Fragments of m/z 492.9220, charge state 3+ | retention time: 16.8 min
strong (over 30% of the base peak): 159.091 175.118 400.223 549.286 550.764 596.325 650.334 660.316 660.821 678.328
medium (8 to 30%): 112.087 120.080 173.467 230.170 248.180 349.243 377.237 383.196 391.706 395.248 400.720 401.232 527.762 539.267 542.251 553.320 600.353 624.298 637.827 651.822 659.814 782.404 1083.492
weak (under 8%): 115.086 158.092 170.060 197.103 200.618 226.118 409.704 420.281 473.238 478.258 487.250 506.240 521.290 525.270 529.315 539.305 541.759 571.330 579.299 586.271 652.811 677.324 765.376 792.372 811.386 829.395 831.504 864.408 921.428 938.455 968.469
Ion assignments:
  175.118 y(1) +R
  400.223 y(3) +PQ
  200.618 y(3)²⁺
  678.328 b(4)
  864.408 b(5) +W
  921.428 b(6) +G
  539.267 b(7)²⁺ +R
  651.822 b(9)²⁺ +PQ
  158.092 y(1)-NH3
  383.196 y(3)-NH3
  539.305 y(4)-NH3
  596.325 y(5)-NH3
  782.404 y(6)-NH3
  391.706 y(6)-NH3²⁺
  660.316 b(4)-H2O
  650.334 a(4)
  487.250 parent-NH3³⁺
  226.118 int(PQ)
  112.087 Imm-R-NH3
  159.091 Imm-W
Ranked matches:
* (+229.16)-YNGNWGRPQR [0.80]

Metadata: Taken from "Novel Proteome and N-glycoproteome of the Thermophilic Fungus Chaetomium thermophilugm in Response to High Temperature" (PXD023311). Sample from Thermochaetoides thermophila. Peptides were generated by digestion with trypsin. Fragmentation: HCD; instrument: Q Exactive Plus.